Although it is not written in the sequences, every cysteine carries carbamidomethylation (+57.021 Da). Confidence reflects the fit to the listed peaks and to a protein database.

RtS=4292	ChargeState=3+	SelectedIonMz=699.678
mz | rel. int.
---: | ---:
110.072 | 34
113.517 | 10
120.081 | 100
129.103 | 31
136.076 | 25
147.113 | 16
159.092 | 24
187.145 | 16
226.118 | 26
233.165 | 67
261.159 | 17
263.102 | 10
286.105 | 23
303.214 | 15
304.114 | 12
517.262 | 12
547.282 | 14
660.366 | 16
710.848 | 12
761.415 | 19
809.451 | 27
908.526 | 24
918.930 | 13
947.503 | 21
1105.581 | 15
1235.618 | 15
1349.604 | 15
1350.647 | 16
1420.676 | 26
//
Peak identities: 120.08 Imm-F | 129.10 y(1)-H2O | 147.11 y(1) | 159.09 Imm-W | 233.17 a(2) | 261.16 b(2) | 263.10 internal-FD | 286.11 internal-DST-H2O | 303.21 y(2) | 304.11 internal-DST | 547.28 y(4) | 660.37 y(5) | 710.85 y(12) 2+ | 761.42 y(6) | 918.93 y(16) 2+ | 947.50 y(7) | 1420.68 y(12)
Candidate: LFDSTIADEGTWTLEDRK
Conf.: 99%
Modified residues: none | Explained intensity: 65% | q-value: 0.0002 | Stretches of unproven order: L1-F2, D3-I6, A7-T11, E15-D16

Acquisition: The biological source of the sample is Homo sapiens. Sample conditions: material: hemodialysis membrane eluate; clinical group: end stage renal disease; treatment: hemodialysis; extract: chaotropic buffer elution; time: day 9; method: Orbitrap Exploris 480 with FAIMS. Enzymatic digestion was performed using trypsin. Tandem mass spectra were obtained by HCD.